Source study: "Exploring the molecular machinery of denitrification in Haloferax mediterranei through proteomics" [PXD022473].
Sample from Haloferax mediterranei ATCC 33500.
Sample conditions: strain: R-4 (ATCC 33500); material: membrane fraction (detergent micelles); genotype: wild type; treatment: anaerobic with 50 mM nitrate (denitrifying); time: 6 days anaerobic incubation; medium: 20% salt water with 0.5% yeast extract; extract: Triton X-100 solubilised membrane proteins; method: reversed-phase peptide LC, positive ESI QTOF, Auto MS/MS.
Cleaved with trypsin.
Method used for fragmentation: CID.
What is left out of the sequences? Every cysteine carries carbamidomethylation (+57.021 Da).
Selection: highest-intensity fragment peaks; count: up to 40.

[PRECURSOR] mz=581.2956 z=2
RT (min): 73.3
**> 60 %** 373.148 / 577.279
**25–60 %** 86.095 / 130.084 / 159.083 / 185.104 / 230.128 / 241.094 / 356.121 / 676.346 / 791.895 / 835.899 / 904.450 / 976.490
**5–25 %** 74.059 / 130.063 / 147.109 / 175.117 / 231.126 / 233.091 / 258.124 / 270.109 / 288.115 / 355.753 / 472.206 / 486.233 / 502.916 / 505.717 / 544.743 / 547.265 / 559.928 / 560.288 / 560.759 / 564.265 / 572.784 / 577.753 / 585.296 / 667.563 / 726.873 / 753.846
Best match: WADIVAEMAR
Posterior probability: 90%
Chemical formula: C51H80N14O15S
Monoisotopic mass: 1160.5648 Da
Precursor mass error: +10.2 ppm
Share of listed intensity explained: 40%
Bond coverage: 5 of 9
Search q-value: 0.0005
Protein match: Alpha/beta hydrolase (hydD, I3R523)
Taxon: Haloferax mediterranei
Neutral mass: 1160.577 Da
Residues the ladder does not order: W1-A2, A6-A9
Peak identities: y1 at 175.117 | y5 at 577.279 | y6 at 676.346 | y8 at 904.450 | b2 at 258.124 | b3 at 373.148 | b4 at 486.233 | b5 at 585.296 | a2 at 230.128 | precursor-NH3^2+ at 572.784 | imm. L/I at 86.095